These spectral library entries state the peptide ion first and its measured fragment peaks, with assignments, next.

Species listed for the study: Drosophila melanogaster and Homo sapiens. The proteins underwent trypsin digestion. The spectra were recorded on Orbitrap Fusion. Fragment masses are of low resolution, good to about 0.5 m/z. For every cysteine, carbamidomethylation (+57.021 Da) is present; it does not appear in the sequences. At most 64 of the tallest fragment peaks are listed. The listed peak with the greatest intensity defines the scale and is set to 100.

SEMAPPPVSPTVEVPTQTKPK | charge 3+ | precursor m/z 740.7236
[120.1]=12.10
[129.1]=30.86 y1-H2O
[130.0]=6.68
[136.1]=12.35
[147.1]=11.11 y1
[159.1]=9.17
[171.1]=6.68
[175.2]=13.48
[181.0]=6.54
[183.1]=6.92
[189.1]=9.94 a2
[201.1]=7.55
[208.1]=8.00
[217.0]=34.42 b2
[218.1]=9.03
[230.1]=9.59
[244.1]=10.64 y2
[314.1]=6.76
[331.1]=7.93
[348.1]=24.24 b3
[357.2]=7.98
[373.3]=6.92
[391.1]=13.66 a4
[400.2]=11.59 y7^2
[404.2]=7.85
[428.2]=9.70
[449.8]=8.58 y8^2
[495.3]=7.21
[556.1]=11.82
[601.3]=17.69 y5
[602.2]=7.85 y5+i
[613.3]=6.99 b6
[665.2]=7.70
[669.4]=7.26
[682.5]=6.84
[693.1]=6.56
[706.1]=12.77
[722.5]=7.71
[728.4]=7.08
[729.4]=8.29
[731.4]=6.66
[732.2]=8.82
[734.4]=13.29
[735.3]=7.24
[763.2]=6.57
[775.3]=6.71
[783.4]=8.18
[799.3]=19.40 y7
[804.5]=7.00 y15^2
[807.4]=6.91
[819.2]=7.34
[823.4]=8.34
[827.4]=6.80
[853.0]=36.91 y16^2
[853.9]=7.21
[886.3]=8.60
[892.5]=7.34 y17-H2O^2
[901.6]=100.00 y17^2
[902.4]=17.32
[903.3]=7.40
[904.3]=6.92
[936.9]=6.68 y18^2
[997.5]=7.47
[1003.4]=8.31
Posterior probability: 99%

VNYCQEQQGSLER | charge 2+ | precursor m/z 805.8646
[129.0]=100.00
[131.0]=31.85
[136.1]=57.11 imm Y
[147.1]=63.84
[157.1]=37.44 y1-H2O
[175.1]=64.62 y1
[185.0]=32.70
[214.0]=97.35 b2
[249.2]=37.68
[258.0]=40.91
[289.0]=40.91
[354.1]=33.43
[373.2]=49.48
[377.1]=44.44 b3
[380.3]=34.92
[431.2]=44.29
[464.2]=29.64
[485.0]=58.06
[487.2]=35.77
[499.0]=48.34
[517.1]=48.23
[526.2]=38.70
[561.3]=82.03 y5
[612.3]=36.36
[616.6]=37.78
[631.3]=37.35
[647.2]=28.85 b5-H2O
[649.0]=37.17
[672.1]=34.11
[677.4]=39.95
[684.1]=36.19
[689.4]=36.84 y6
[693.4]=32.60
[696.1]=33.43
[699.2]=92.12 y11^2
[709.3]=29.34
[721.6]=34.72
[732.8]=29.14
[734.6]=69.62
[739.1]=34.22
[741.2]=56.52
[747.1]=39.06
[748.2]=42.08
[756.4]=41.79 y12^2
[764.2]=31.17
[773.1]=28.31
[773.8]=82.25
[788.6]=29.55
[790.4]=35.38
[797.4]=66.24
[802.1]=33.36
[817.3]=67.05 y7
[818.6]=43.23
[857.1]=29.03
[865.0]=29.18
[879.6]=35.77
[885.5]=28.70
[895.2]=37.89
[916.4]=45.03
[927.4]=47.20
[946.2]=66.31
[1007.1]=73.60
[1074.5]=84.32 y9
[1136.3]=33.62
Posterior probability: 99%

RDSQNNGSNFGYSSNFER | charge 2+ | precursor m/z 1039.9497
[129.1]=3.41 a1
[157.0]=2.71 y1-H2O
[175.0]=17.27 y1
[226.0]=2.62
[227.0]=3.37
[272.1]=15.06 b2
[304.1]=2.98 y2
[311.1]=3.16
[436.0]=2.72
[504.1]=3.18
[536.7]=2.84
[558.5]=2.59
[572.4]=2.66
[575.2]=2.93
[580.9]=2.74
[592.1]=4.03
[601.2]=5.01 b5
[646.3]=2.92
[715.1]=2.82 b6
[723.3]=3.05
[730.1]=3.23
[740.1]=2.75
[744.5]=3.16
[747.3]=2.95
[766.8]=3.06
[781.6]=3.32
[796.5]=2.76
[808.6]=2.95
[809.6]=4.16
[814.3]=5.55
[821.1]=3.68
[839.2]=2.84
[851.5]=8.31
[852.5]=3.75
[863.5]=3.36
[869.4]=3.30
[877.4]=3.19
[885.6]=3.63
[902.1]=3.39
[918.0]=4.31
[922.3]=3.66
[925.1]=4.41
[940.3]=3.03
[941.5]=4.76 y8-H2O
[942.4]=49.16 y8-NH3
[943.3]=3.22 y8-NH3+i
[967.9]=4.91
[973.2]=3.58 b9
[992.0]=3.81
[1000.7]=4.07
[1002.7]=5.16
[1016.5]=3.43
[1022.1]=5.69
[1023.2]=16.72
[1025.0]=7.61
[1031.4]=100.00
[1032.3]=29.87
[1035.2]=3.75
[1042.4]=3.81
[1052.3]=2.80
[1120.3]=2.81 b10
[1185.4]=3.16
[1204.1]=3.28
[1905.5]=5.07
Posterior probability: 99%

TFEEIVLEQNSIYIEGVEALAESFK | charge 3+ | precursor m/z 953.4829
[129.1]=19.79 y1-H2O
[136.1]=72.90 imm Y
[147.1]=39.84 y1
[221.1]=43.46 a2
[240.1]=17.19
[243.2]=25.78
[244.2]=15.20
[249.0]=69.63 b2
[259.1]=24.07
[277.1]=25.15 y2-NH3
[295.1]=15.10
[311.9]=16.39
[381.1]=31.25 y3
[383.1]=17.60 y7^2
[406.1]=29.98
[479.1]=14.99 a4
[492.1]=18.96 y4-H2O
[507.1]=42.02 b4
[510.2]=36.43 y4
[511.1]=20.14
[519.2]=24.27
[527.1]=16.92
[554.1]=21.84
[572.1]=21.73
[581.2]=55.62 y5
[582.1]=21.01 y5+i
[584.2]=16.64
[590.2]=16.06 y11^2
[602.2]=35.64 b5-H2O or b10^2
[618.3]=20.35
[619.0]=15.81
[620.2]=40.87 b5
[689.1]=20.13
[694.2]=62.89 y6
[695.4]=17.26 y6+i
[701.3]=29.96 b6-H2O
[702.4]=15.44
[719.2]=47.75 b6
[720.3]=20.28 b6+i
[735.3]=23.22
[765.3]=45.36 y7
[766.2]=32.23
[783.8]=14.71 b13^2
[785.9]=17.08
[831.2]=20.79
[832.3]=23.22 b7
[833.3]=16.65
[848.3]=34.23
[894.4]=88.09 y8
[895.2]=42.46 y8+i
[920.8]=14.53
[943.0]=20.69
[947.4]=28.34 precursor-H2O^3
[961.4]=16.20 b8
[993.3]=20.13 y9
[1050.4]=100.00 y10
[1051.4]=52.73 y10+i
[1081.8]=15.00
[1153.0]=19.38
[1179.5]=98.63 y11
[1180.5]=38.23 y11+i
[1256.4]=16.26
[1292.2]=22.17
[1335.3]=14.70
Posterior probability: 99%

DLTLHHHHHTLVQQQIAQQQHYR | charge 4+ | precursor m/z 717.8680
[129.1]=8.72
[133.0]=4.35
[147.1]=4.11
[201.1]=4.28 a2
[215.2]=12.99
[234.1]=3.93
[243.1]=19.63
[244.1]=3.84
[393.1]=7.97
[394.1]=8.53
[403.1]=6.84
[464.2]=6.42
[465.8]=5.26
[481.2]=5.02
[491.2]=4.46
[492.1]=11.44
[509.1]=8.32
[543.2]=6.76
[566.5]=6.54
[572.2]=3.82
[580.2]=6.43 b5
[586.4]=4.10
[587.4]=5.95
[596.5]=12.23
[597.2]=11.48
[603.4]=6.46 y4
[660.5]=6.28
[668.1]=4.72
[668.9]=6.29
[677.1]=4.16
[685.4]=4.52
[696.1]=3.92
[699.3]=4.18 b6-H2O
[700.1]=6.70
[700.8]=6.12
[708.4]=10.91
[709.5]=100.00
[711.8]=6.79
[713.0]=6.84
[713.8]=6.95
[714.9]=6.44
[731.3]=4.10 y5
[740.1]=7.55
[785.3]=6.89
[849.5]=7.69 b14^2
[850.3]=4.53
[859.2]=4.75
[869.2]=11.62
[870.3]=4.85
[909.4]=3.99
[913.5]=11.98 b15^2 or y7-NH3
[914.3]=3.90
[927.3]=39.51
[928.2]=5.13
[930.3]=10.39 y7
[931.3]=7.23 y7+i
[991.2]=4.59
[1026.4]=5.93
[1032.2]=10.08
[1033.3]=4.58
[1078.3]=5.77
[1079.2]=4.49
[1192.3]=8.49
[1193.3]=5.42
Posterior probability: 99%